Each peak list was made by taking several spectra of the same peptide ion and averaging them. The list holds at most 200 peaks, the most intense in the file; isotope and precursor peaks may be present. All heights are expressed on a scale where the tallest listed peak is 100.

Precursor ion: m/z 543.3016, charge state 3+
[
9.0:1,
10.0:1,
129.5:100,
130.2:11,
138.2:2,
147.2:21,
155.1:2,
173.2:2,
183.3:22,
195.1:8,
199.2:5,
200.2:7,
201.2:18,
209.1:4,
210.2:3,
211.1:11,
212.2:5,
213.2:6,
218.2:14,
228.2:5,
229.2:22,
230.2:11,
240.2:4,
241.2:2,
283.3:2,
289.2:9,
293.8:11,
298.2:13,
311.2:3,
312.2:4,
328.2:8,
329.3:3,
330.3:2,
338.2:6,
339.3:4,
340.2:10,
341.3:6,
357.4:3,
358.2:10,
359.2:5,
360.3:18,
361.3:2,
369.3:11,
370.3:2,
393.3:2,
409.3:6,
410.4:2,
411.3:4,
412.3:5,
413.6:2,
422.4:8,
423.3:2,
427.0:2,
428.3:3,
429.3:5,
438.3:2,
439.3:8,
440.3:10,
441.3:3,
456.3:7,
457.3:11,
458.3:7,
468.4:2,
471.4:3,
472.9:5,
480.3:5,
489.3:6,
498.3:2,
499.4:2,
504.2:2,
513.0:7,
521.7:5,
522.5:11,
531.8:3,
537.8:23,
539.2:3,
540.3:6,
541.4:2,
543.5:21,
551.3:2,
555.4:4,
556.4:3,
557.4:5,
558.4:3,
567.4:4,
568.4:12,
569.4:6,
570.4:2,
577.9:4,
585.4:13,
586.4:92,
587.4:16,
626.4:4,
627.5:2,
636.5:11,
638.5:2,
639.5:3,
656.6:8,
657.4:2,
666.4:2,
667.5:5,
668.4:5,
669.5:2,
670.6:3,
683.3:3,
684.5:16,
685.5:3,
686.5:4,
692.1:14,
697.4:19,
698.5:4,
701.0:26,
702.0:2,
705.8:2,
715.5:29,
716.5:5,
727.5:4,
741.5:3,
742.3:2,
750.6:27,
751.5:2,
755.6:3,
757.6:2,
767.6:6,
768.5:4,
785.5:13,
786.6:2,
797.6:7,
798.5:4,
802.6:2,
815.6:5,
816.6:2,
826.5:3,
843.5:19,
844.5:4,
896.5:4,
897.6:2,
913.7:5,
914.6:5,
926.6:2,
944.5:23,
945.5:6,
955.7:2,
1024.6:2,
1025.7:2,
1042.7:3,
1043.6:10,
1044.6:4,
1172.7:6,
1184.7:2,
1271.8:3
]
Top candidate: KVEVEVTKEPEAAAK
Estimated confidence: 99%
Modified residues: none
Elemental formula: C71H122N18O25
Cleavages seen: 14 of 14
Residues whose order the peaks leave open: none
Fragment matches:
147.2 y1
218.2 y2
289.2 y3
360.3 y4
489.3 y5
586.4 y6
715.5 y7
358.2 y7^2
843.5 y8
422.4 y8^2
944.5 y9
472.9 y9^2
1043.6 y10
522.5 y10^2
1172.7 y11
1271.8 y12
636.5 y12^2
701.0 y13^2
750.6 y14^2
228.2 b2
357.4 b3
456.3 b4
585.4 b5
684.5 b6
785.5 b7
393.3 b7^2
913.7 b8
457.3 b8^2
1042.7 b9
201.2 y2-NH3
692.1 y13-H2O^2
211.1 b2-NH3
340.2 b3-NH3
439.3 b4-NH3
666.4 b6-H2O
568.4 b5-NH3 or y6-H2O
361.3 y4 M+1
587.4 y6 M+1
685.5 b6 M+1
716.5 y7 M+1
786.6 b7 M+1
844.5 y8 M+1
945.5 y9 M+1
1044.6 y10 M+1

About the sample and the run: This sample is of Zea mays origin. Fragmentation was done with HCD. The fragment scans are low resolution (about ±0.5 m/z).